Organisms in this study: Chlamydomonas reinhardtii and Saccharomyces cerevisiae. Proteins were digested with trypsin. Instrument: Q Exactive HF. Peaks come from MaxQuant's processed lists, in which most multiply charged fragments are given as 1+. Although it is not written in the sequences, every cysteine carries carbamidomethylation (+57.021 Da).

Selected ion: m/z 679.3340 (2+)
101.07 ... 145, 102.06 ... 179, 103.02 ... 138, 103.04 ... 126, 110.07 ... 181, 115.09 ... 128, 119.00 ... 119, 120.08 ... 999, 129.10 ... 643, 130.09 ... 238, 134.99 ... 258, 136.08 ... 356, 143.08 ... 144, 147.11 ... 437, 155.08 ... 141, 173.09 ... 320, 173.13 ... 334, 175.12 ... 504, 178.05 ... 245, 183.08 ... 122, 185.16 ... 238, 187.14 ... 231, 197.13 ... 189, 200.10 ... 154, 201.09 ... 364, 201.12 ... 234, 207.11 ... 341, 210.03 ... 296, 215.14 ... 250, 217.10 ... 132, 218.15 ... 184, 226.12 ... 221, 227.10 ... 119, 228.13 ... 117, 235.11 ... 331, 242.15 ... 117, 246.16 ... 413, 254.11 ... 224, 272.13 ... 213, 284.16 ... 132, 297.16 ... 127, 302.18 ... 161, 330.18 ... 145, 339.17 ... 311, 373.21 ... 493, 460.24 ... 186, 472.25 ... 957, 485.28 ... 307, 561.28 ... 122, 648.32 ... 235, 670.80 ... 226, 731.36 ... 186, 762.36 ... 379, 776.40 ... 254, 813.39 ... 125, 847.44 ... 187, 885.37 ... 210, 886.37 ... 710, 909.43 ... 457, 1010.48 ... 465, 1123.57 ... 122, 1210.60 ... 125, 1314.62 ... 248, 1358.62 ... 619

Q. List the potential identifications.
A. FSLTFNSTSPEK
How sure: 0.99

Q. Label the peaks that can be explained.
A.
102.06: imm. E
120.08: imm. F
129.10: y1-H2O
130.09: y1-NH3
147.11: y1
207.11: a2
217.10: b2-H2O
235.11: b2
330.18: b3-H2O
373.21: y3
460.24: y4
561.28: y5
648.32: y6
762.36: y7
909.43: y8
1010.48: y9
1123.57: y10
1210.60: y11

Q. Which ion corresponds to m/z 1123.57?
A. The peak at m/z 1123.57 is the ion y10, which here means the last 10 residues (LTFNSTSPEK), charge 1+.

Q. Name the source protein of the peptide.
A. Myosin tail region-interacting protein MTI1 (BBC1, P47068, Saccharomyces cerevisiae), residues 966 to 977.

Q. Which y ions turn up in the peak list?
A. y1, y3, y4, y5, y6, y7, y8, y9, y10 and y11.